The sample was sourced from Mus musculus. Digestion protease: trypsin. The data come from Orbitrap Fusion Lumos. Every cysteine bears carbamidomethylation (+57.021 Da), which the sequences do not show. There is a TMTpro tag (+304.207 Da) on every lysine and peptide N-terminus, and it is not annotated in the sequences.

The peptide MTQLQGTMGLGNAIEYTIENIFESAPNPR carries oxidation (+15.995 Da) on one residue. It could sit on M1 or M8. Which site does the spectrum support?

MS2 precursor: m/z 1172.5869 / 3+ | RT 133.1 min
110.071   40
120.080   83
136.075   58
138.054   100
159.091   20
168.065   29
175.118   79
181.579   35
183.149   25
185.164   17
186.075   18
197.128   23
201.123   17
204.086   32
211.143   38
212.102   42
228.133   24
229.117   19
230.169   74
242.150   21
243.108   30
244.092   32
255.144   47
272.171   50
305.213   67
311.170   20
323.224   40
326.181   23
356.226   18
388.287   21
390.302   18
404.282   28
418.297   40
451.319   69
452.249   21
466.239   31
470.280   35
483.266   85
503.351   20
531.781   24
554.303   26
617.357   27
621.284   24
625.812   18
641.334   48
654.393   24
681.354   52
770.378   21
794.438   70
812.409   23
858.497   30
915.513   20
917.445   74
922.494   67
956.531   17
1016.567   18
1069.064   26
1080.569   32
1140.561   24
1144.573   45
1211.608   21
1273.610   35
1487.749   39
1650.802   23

The fragment evidence, b3 at 681.354, b4 at 794.438 and b5 at 922.494, agrees with M1 but not with M8. The site turns out to be M1: M[Oxidation]TQLQGTMGLGNAIEYTIENIFESAPNPR.

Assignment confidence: high
Interpreted peaks:
* 483.266 = y4
* 120.080 = Imm-F
* 175.118 = y1
* 917.445 = y8
* 794.438 = b4
* 305.213 = tag ion
* 922.494 = b5
* 136.075 = Imm-Y
* 681.354 = b3
* 272.171 = y2
* 641.334 = y6
* 255.144 = y2-NH3
* 1144.573 = y10
* 212.102 = int. PN
* 1487.749 = y13
* 1273.610 = y11
* 1080.569 = b7
* 244.092 = int. EN
* 466.239 = y4-NH3
* 243.108 = int. GNA
* 858.497 = b5-CH4SO
* 617.357 = b3-CH4SO
* 554.303 = y5
* 228.133 = int. NI
* 1650.802 = y14
* 242.150 = int. QL
* 770.378 = y7
* 452.249 = b1
* 1211.608 = b8
* 915.513 = b6-CH4SO
* 1016.567 = b7-CH4SO